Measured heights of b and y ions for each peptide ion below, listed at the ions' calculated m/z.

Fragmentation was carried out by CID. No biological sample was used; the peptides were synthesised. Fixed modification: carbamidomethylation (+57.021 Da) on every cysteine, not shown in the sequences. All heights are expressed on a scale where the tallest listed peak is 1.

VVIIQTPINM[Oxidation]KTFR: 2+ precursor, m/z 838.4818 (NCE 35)
[1022.545,1.00] <y8>
[1123.593,0.58] <y9>
[739.413,0.41] <y12++>
[682.871,0.34] <y11++>
[1251.651,0.32] <y10>
[312.228,0.16] <b3>
[1125.634,0.12] <b10>
[654.419,0.10] <b6>
[812.408,0.09] <y6>
[425.312,0.09] <b4>
[1364.735,0.09] <y11>
[626.329,0.09] <y10++>
[1253.729,0.08] <b11>
[423.235,0.07] <y3>
[553.371,0.07] <b5>
[698.365,0.06] <y5>
[562.300,0.05] <y9++>
[551.330,0.04] <y4>
[788.948,0.03] <y13++>
[511.776,0.03] <y8++>
[1477.820,0.02] <y12>
[1501.845,0.02] <b13>
[925.492,0.02] <y7>
[322.187,0.02] <y2>
[627.368,0.02] <b11++>
[1354.776,0.01] <b12>
[751.426,0.01] <b13++>
[751.471,0.01] <b7>
[864.555,0.01] <b8>
[978.598,0.01] <b9>
[463.250,0.01] <y7++>
[1576.888,0.01] <y13>

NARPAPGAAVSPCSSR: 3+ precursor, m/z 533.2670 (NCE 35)
[453.251,1.00] <b10++>
[496.767,0.87] <b11++>
[693.298,0.62] <y6>
[606.266,0.46] <y5>
[403.717,0.41] <b9++>
[806.427,0.19] <b9>
[347.153,0.18] <y6++>
[303.637,0.15] <y5++>
[607.331,0.12] <b6>
[792.367,0.11] <y7>
[396.687,0.10] <y7++>
[368.198,0.08] <b8++>
[905.495,0.07] <b10>
[735.390,0.06] <b8>
[509.214,0.05] <y4>
[432.206,0.04] <y8++>
[439.241,0.04] <b4>
[510.278,0.04] <b5>
[992.527,0.04] <b11>
[668.825,0.03] <b14++>
[742.375,0.03] <y15++>
[625.309,0.02] <b13++>
[580.280,0.02] <y12++>
[545.294,0.02] <b12++>
[863.404,0.02] <y8>
[712.341,0.02] <b15++>
[544.761,0.01] <y11++>
[664.353,0.01] <b7>
[349.183,0.01] <y3>
[467.724,0.01] <y9++>
[342.188,0.01] <b3>
[262.151,0.01] <y2>
[706.857,0.01] <y14++>
[175.095,0.01] <y3++>
[175.119,0.01] <y1>
[186.087,0.01] <b2>
[934.441,0.01] <y9>
[255.110,0.01] <y4++>
[991.463,0.01] <y10>
[220.124,0.01] <b4++>
[1088.515,0.01] <y11>

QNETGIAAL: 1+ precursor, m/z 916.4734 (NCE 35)
[785.379,1.00] <b8>
[714.342,0.50] <b7>
[643.305,0.44] <b6>
[545.329,0.16] <y6>
[674.372,0.11] <y7>
[473.199,0.06] <b4>
[530.221,0.05] <b5>
[372.151,0.04] <b3>
[444.282,0.03] <y5>
[788.415,0.01] <y8>
[387.260,0.01] <y4>
[274.176,0.01] <y3>

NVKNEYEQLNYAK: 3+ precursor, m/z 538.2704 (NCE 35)
[700.346,1.00] <y11++>
[736.399,0.74] <y6>
[495.256,0.70] <y4>
[439.206,0.69] <b7++>
[608.340,0.68] <y5>
[503.235,0.43] <b8++>
[865.441,0.28] <y7>
[214.119,0.27] <b2>
[733.849,0.21] <b12++>
[559.777,0.21] <b9++>
[585.299,0.21] <b5>
[748.362,0.20] <b6>
[877.405,0.17] <b7>
[698.331,0.15] <b11++>
[368.703,0.15] <y6++>
[374.685,0.14] <b6++>
[433.224,0.13] <y7++>
[381.213,0.12] <y3>
[616.799,0.07] <b10++>
[1005.464,0.07] <b8>
[636.299,0.06] <y10++>
[293.153,0.06] <b5++>
[514.756,0.05] <y8++>
[218.150,0.05] <y2>
[304.674,0.03] <y5++>
[342.214,0.02] <b3>
[456.257,0.02] <b4>
[579.277,0.01] <y9++>
[1271.590,0.01] <y10>
[1028.505,0.01] <y8>
[1118.548,0.01] <b9>
[248.132,0.01] <y4++>
[1157.547,0.01] <y9>
[1232.591,0.01] <b10>

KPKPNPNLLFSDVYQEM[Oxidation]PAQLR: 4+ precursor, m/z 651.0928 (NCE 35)
[584.352,1.00] <y5>
[725.906,0.93] <b13++>
[807.438,0.62] <b14++>
[624.328,0.49] <b16+++>
[825.090,0.42] <y21+++>
[871.467,0.38] <b15++>
[1009.506,0.33] <b17++>
[618.859,0.30] <b11++>
[860.429,0.30] <y7>
[576.279,0.27] <y9++>
[731.387,0.26] <y6>
[676.372,0.22] <b12++>
[726.843,0.18] <y12++>
[292.679,0.17] <y5++>
[772.056,0.17] <b20+++>
[575.343,0.17] <b10++>
[501.808,0.16] <b9++>
[729.370,0.15] <b19+++>
[494.748,0.14] <y8++>
[288.203,0.13] <y2>
[625.814,0.12] <y10++>
[889.525,0.12] <b8>
[935.989,0.11] <b16++>
[581.314,0.11] <b15+++>
[800.377,0.10] <y13++>
[705.691,0.10] <b18+++>
[445.266,0.09] <b8++>
[416.262,0.09] <y3>
[430.718,0.09] <y7++>
[538.628,0.09] <b14+++>
[792.739,0.09] <y20+++>
[776.441,0.08] <b7>
[487.299,0.08] <y4>
[565.346,0.08] <b5>
[366.197,0.07] <y6++>
[662.398,0.07] <b6>
[988.488,0.07] <y8>
[809.751,0.07] <b21+++>
[484.273,0.06] <b13+++>
[856.919,0.05] <y14++>
[683.327,0.05] <y11++>
[451.250,0.04] <b12+++>
[451.303,0.04] <b4>
[383.897,0.02] <b10+++>
[259.485,0.02] <b7+++>
[913.461,0.02] <y15++>
[970.483,0.02] <y16++>
[297.180,0.02] <b8+++>
[1093.551,0.02] <b19++>
[1157.580,0.02] <b20++>
[283.176,0.02] <b5++>
[226.155,0.01] <b2>
[354.250,0.01] <b3>
[244.153,0.01] <y4++>
[1149.678,0.01] <b10>
[1002.609,0.01] <b9>
[1151.551,0.01] <y9>
[189.120,0.01] <b5+++>
[1188.604,0.01] <y20++>
[1124.557,0.01] <y19++>
[1250.620,0.01] <y10>
[1452.679,0.01] <y12>
[1351.737,0.01] <b12>
[1236.710,0.01] <b11>

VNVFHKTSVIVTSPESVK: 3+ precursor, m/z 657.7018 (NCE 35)
[747.388,1.00] <y7>
[612.859,0.76] <b11++>
[646.341,0.69] <y6>
[846.457,0.64] <y8>
[563.324,0.61] <b10++>
[559.309,0.23] <y5>
[959.541,0.22] <y9>
[506.782,0.21] <b9++>
[913.489,0.15] <b8>
[912.996,0.15] <b17++>
[879.493,0.15] <y16++>
[756.425,0.14] <y14++>
[597.314,0.12] <b5>
[706.898,0.12] <b13++>
[829.959,0.11] <y15++>
[1012.557,0.11] <b9>
[573.324,0.11] <y11++>
[214.119,0.09] <b2>
[480.274,0.08] <y9++>
[313.187,0.07] <b3>
[725.409,0.07] <b6>
[457.248,0.06] <b8++>
[460.255,0.06] <b4>
[333.213,0.05] <y3>
[819.946,0.05] <b15++>
[1125.641,0.05] <b10>
[936.515,0.04] <y17++>
[687.896,0.04] <y13++>
[423.732,0.04] <y8++>
[299.161,0.03] <b5++>
[826.457,0.03] <b7>
[863.462,0.02] <b16++>
[1058.609,0.02] <y10>
[1246.689,0.02] <y12>
[462.256,0.02] <y4>
[323.674,0.02] <y6++>
[1224.710,0.02] <b11>
[1145.641,0.01] <y11>
[246.181,0.01] <y2>
[374.198,0.01] <y7++>
[755.425,0.01] <b14++>
[1374.784,0.01] <y13>
[280.158,0.01] <y5++>
[663.382,0.01] <b12++>
[1325.758,0.01] <b12>

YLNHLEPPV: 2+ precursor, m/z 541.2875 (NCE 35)
[770.383,1.00] <b6>
[312.192,0.90] <y3>
[215.139,0.18] <y2>
[482.748,0.16] <b8++>
[867.436,0.06] <b7>
[434.222,0.02] <b7++>
[641.341,0.02] <b5>
[805.420,0.01] <y7>
[441.234,0.01] <y4>
[528.257,0.01] <b4>
[459.756,0.01] <y8++>
[277.155,0.01] <b2>
[964.489,0.01] <b8>
[391.198,0.01] <b3>
[691.377,0.01] <y6>
[403.214,0.01] <y7++>
[346.192,0.01] <y6++>
[554.318,0.01] <y5>
[918.504,0.01] <y8>
[321.174,0.01] <b5++>

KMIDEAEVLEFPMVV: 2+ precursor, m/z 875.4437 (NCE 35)
[816.904,1.00] <b14++>
[817.376,0.57] <b7>
[1305.640,0.41] <b11>
[1158.571,0.40] <b10>
[592.316,0.28] <y5>
[1029.529,0.27] <b9>
[834.443,0.27] <y7>
[916.444,0.25] <b8>
[445.248,0.21] <y4>
[767.370,0.21] <b13++>
[701.850,0.15] <b12++>
[688.333,0.11] <b6>
[721.359,0.10] <y6>
[933.511,0.10] <y8>
[1133.591,0.10] <y10>
[653.323,0.08] <b11++>
[1062.554,0.07] <y9>
[617.296,0.07] <b5>
[1262.634,0.05] <y11>
[515.268,0.05] <b9++>
[488.254,0.04] <b4>
[1533.733,0.04] <b13>
[1402.692,0.03] <b12>
[1377.661,0.02] <y12>
[373.227,0.02] <b3>
[409.192,0.02] <b7++>
[1632.801,0.01] <b14>
[1490.745,0.01] <y13>
[348.195,0.01] <y3>
[260.143,0.01] <b2>
[1621.785,0.01] <y14>

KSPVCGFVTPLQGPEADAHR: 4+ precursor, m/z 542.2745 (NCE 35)
[595.799,1.00] <y11++>
[646.323,0.66] <y12++>
[397.535,0.36] <y11+++>
[695.857,0.35] <y13++>
[488.750,0.24] <b9++>
[438.226,0.17] <b8++>
[776.376,0.11] <b7>
[498.242,0.10] <y4>
[513.263,0.10] <y14+++>
[629.308,0.09] <b6>
[464.241,0.08] <y13+++>
[572.286,0.08] <b5>
[585.614,0.08] <y16+++>
[532.271,0.08] <y15+++>
[657.847,0.07] <b12++>
[875.444,0.07] <b8>
[388.692,0.07] <b7++>
[426.702,0.07] <y8++>
[490.731,0.07] <y9++>
[569.279,0.07] <y5>
[593.818,0.06] <b11++>
[664.660,0.06] <b19+++>
[769.392,0.06] <y14++>
[618.637,0.05] <y17+++>
[698.322,0.05] <y6>
[412.255,0.05] <b4>
[175.119,0.04] <y1>
[976.492,0.04] <b9>
[797.902,0.04] <y15++>
[547.273,0.04] <y10++>
[383.215,0.03] <y3>
[327.490,0.03] <y9+++>
[313.187,0.02] <b3>
[286.647,0.02] <b5++>
[734.884,0.02] <b14++>
[312.178,0.02] <y2>
[315.157,0.02] <b6++>
[285.143,0.02] <y5++>
[795.374,0.02] <y7>
[799.406,0.01] <b15++>
[852.396,0.01] <y8>
[349.664,0.01] <y6++>
[537.276,0.01] <b10++>
[233.445,0.01] <y6+++>
[927.452,0.01] <y17++>
[216.134,0.01] <b2>
[892.438,0.01] <b17++>
[192.111,0.01] <y3++>
[166.752,0.01] <y4+++>
[980.454,0.01] <y9>
[157.097,0.01] <b3++>
[996.486,0.01] <b19++>
[190.431,0.01] <y5+++>
[156.593,0.01] <y2++>
[1186.629,0.01] <b11>
[1093.538,0.01] <y10>
[1073.545,0.01] <b10>
[1190.591,0.01] <y11>
[1291.639,0.01] <y12>

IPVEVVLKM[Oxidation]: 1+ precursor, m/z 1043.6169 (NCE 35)
[637.392,1.00] <b6>
[878.571,0.50] <b8>
[750.476,0.48] <b7>
[538.324,0.22] <b5>
[506.301,0.07] <y4>
[407.232,0.06] <y3>
[439.255,0.05] <b4>
[734.412,0.04] <y6>
[605.369,0.04] <y5>
[930.533,0.03] <y8>
[833.480,0.01] <y7>
[310.213,0.01] <b3>
[294.148,0.01] <y2>

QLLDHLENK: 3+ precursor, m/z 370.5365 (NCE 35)
[378.188,1.00] <y6++>
[434.730,0.81] <y7++>
[360.706,0.14] <b6++>
[261.156,0.12] <y2>
[320.674,0.09] <y5++>
[503.282,0.07] <y4>
[491.272,0.07] <y8++>
[242.150,0.06] <b2>
[390.198,0.05] <y3>
[482.248,0.03] <b8++>
[147.113,0.03] <y1>
[304.164,0.01] <b5++>
[252.145,0.01] <y4++>
[355.234,0.01] <b3>
[640.341,0.01] <y5>
[755.368,0.01] <y6>
[849.446,0.01] <b7>
[131.081,0.01] <y2++>

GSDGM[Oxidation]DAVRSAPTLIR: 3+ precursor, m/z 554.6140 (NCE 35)
[599.388,1.00] <y5>
[532.227,0.96] <b11++>
[759.391,0.35] <y14++>
[300.197,0.19] <y5++>
[701.877,0.18] <y13++>
[506.817,0.09] <y9++>
[457.283,0.08] <y8++>
[1063.447,0.06] <b11>
[496.709,0.05] <b10++>
[453.193,0.04] <b9++>
[673.366,0.03] <y12++>
[502.335,0.03] <y4>
[757.457,0.02] <y7>
[401.287,0.02] <y3>
[631.278,0.02] <b13++>
[670.425,0.02] <y6>
[464.145,0.02] <b5>
[749.277,0.02] <b8>
[744.362,0.01] <b15++>
[650.209,0.01] <b7>
[580.754,0.01] <b12++>
[260.088,0.01] <b3>
[579.172,0.01] <b6>
[288.203,0.01] <y2>
[687.820,0.01] <b14++>
[175.119,0.01] <y1>
[317.109,0.01] <b4>
[992.410,0.01] <b10>
[905.378,0.01] <b9>
[335.716,0.01] <y6++>
[913.558,0.01] <y8>
[201.147,0.01] <y3++>
[1012.626,0.01] <y9>
[1261.548,0.01] <b13>